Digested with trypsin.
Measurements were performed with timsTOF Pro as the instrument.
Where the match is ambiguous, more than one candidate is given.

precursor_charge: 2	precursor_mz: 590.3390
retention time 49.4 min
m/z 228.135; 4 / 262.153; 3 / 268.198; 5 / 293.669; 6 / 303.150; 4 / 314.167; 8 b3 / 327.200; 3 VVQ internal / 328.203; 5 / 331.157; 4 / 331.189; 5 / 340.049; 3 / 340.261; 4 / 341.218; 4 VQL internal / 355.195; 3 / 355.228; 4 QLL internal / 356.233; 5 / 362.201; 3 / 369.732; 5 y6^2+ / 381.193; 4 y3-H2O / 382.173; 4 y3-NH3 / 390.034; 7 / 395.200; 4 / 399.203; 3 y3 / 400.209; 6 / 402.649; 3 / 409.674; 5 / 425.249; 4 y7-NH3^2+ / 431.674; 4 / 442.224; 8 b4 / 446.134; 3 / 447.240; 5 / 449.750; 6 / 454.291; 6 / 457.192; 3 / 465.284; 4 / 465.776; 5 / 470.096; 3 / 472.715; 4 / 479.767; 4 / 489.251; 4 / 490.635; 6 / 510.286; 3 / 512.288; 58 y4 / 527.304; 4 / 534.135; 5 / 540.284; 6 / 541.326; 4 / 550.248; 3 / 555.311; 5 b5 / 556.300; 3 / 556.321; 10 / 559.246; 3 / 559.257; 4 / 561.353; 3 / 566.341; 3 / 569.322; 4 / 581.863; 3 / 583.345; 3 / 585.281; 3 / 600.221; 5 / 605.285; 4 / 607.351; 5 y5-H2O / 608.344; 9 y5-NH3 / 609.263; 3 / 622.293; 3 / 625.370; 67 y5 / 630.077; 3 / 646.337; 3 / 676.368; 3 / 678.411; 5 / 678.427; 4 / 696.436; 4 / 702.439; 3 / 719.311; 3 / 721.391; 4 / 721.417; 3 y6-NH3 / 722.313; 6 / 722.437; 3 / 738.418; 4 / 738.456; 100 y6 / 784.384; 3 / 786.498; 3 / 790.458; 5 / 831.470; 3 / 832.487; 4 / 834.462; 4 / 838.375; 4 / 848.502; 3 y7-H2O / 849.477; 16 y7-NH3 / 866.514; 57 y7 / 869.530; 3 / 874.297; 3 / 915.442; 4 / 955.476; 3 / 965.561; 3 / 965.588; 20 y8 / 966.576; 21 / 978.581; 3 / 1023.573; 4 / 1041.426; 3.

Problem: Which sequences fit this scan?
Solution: {"DVVQLLLSHR": "firm"}